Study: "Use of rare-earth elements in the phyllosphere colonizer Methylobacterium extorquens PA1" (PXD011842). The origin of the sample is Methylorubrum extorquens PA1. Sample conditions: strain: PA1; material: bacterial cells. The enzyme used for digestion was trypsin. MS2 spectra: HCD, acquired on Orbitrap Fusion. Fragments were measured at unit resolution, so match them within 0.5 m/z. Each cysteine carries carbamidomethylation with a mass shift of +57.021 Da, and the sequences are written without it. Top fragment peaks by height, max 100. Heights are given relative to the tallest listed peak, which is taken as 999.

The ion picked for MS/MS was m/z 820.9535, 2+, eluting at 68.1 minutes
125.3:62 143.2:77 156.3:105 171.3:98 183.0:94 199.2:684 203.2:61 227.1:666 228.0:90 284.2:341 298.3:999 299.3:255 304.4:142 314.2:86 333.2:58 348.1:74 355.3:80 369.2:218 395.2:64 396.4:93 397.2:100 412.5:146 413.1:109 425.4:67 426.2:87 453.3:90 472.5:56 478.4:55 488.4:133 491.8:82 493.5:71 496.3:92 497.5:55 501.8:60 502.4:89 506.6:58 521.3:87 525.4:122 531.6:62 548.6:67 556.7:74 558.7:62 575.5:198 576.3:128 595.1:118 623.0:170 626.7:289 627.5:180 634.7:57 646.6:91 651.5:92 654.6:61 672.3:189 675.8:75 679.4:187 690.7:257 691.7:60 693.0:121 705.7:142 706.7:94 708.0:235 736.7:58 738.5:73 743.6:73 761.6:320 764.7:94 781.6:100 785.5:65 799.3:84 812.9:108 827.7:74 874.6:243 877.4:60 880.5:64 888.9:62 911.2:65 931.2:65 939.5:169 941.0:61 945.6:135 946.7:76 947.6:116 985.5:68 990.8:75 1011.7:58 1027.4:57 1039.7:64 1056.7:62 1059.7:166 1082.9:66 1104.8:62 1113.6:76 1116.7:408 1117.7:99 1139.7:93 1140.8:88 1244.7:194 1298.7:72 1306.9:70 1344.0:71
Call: IIAVQGNALADSLAER
ID confidence: confident
Calculated mass: 1639.8893 Da; Precursor mass error: +1.9 ppm; Backbone bonds with an ion: 12 of 15; Precursor neutral mass: 1639.892 Da; Residues the ladder does not order: A10-D11, L13-A14, E15-R16
Assigned peaks:
199.2  a2
298.3  b3
304.4  y2
488.4  y4
525.4  b5
575.5  y5
623.0  y12^2
679.4  b7-17
708.0  y14^2
743.6  y7-18
761.6  y7
764.7  y15^2
874.6  y8
945.6  y9
946.7  y9 13C
1059.7  y10
1116.7  y11
1117.7  y11 13C
1244.7  y12